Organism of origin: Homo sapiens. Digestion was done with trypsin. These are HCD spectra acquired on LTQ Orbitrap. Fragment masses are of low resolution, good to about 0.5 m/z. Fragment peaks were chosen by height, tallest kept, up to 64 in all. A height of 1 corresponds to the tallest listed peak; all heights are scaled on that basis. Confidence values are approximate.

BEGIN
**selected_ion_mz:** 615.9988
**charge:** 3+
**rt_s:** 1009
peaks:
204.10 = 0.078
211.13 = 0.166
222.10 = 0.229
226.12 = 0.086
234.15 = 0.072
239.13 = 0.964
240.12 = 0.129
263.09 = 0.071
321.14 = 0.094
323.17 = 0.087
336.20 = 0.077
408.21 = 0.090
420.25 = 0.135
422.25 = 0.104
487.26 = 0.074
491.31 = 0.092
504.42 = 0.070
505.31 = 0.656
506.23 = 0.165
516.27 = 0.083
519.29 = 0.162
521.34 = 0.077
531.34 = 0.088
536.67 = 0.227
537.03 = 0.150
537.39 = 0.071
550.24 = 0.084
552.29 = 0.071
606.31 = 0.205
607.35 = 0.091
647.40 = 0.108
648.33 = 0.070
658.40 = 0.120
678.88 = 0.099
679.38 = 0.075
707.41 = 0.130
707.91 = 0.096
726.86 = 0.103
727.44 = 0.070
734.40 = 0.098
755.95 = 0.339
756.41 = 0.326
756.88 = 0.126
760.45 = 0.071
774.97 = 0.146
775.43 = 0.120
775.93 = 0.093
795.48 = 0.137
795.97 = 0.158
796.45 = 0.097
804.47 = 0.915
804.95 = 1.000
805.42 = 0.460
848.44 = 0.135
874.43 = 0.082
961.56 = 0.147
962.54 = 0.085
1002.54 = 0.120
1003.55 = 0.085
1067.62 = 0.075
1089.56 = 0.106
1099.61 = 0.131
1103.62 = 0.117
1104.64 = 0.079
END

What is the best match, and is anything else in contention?
THPPGPAVQLNKTPSSSK, probability 99%

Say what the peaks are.
234.15 y2, 321.14 y3, 408.21 y4, 505.31 y5, 606.31 y6, 734.40 y7, 848.44 y8, 961.56 y9, 1089.56 y10, 678.88 y13++, 707.41 y14++, 755.95 y15++, 504.42 y15+++, 804.47 y16++, 239.13 b2, 336.20 b3, 658.40 b7, 487.26 y5-H2O, 795.48 y16-H2O++, 211.13 a2, 506.23 y5 M+1, 607.35 y6 M+1, 962.54 y9 M+1

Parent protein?
Ribosomal RNA processing protein 1 homolog B (RRP1B, Q14684), residues 665 to 682.

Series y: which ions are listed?
y2, y3, y4, y5, y6, y7, y8, y9, y10, y13, y14, y15 and y16.